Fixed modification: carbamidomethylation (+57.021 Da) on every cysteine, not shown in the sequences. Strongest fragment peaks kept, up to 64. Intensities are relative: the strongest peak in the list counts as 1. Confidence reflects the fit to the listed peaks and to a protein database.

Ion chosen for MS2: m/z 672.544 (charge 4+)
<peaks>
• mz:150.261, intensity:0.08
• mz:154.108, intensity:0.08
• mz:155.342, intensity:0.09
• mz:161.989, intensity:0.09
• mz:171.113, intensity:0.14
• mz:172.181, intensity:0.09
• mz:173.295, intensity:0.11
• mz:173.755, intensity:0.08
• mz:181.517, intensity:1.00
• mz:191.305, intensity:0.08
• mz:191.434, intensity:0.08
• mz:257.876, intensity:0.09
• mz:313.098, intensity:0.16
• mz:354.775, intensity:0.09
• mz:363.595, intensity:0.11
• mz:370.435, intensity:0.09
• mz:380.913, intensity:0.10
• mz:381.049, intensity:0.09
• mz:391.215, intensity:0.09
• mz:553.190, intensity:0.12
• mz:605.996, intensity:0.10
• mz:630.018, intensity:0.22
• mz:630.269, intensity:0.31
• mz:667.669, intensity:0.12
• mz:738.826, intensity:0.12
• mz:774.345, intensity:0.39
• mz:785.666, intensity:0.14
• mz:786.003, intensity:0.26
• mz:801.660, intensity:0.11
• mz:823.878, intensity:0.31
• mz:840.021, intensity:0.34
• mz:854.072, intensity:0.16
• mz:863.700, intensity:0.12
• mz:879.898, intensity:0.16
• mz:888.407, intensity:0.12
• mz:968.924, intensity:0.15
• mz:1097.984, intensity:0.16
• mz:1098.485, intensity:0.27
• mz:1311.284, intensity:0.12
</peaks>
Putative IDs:
1. VAYCSTACQVADWNERHFGQCK (0.60)
Neutral mass: 2686.147 Da
Assignments: b2 (171.113); y20^4 (630.018); y20^4 isotope (630.269); y11^2 (738.826); y12^2 (774.345); y13^2 (823.878)

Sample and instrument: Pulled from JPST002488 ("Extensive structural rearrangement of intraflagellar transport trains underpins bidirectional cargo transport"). Species: Chlamydomonas reinhardtii. Sample details: strain: CC-4422 (dhc1b-3, mt+); genotype: dhc1b-3 temperature-sensitive dynein-2 heavy chain mutant; material: cilia; treatment: 34 °C for 10 hours, in situ DSSO cross-linking; medium: Tris-acetate-phosphate (TAP); extract: DSSO cross-linked peptides, size exclusion chromatography fraction; fraction: SEC C4. Enzyme used for proteolysis: trypsin. Instrument: Orbitrap Eclipse.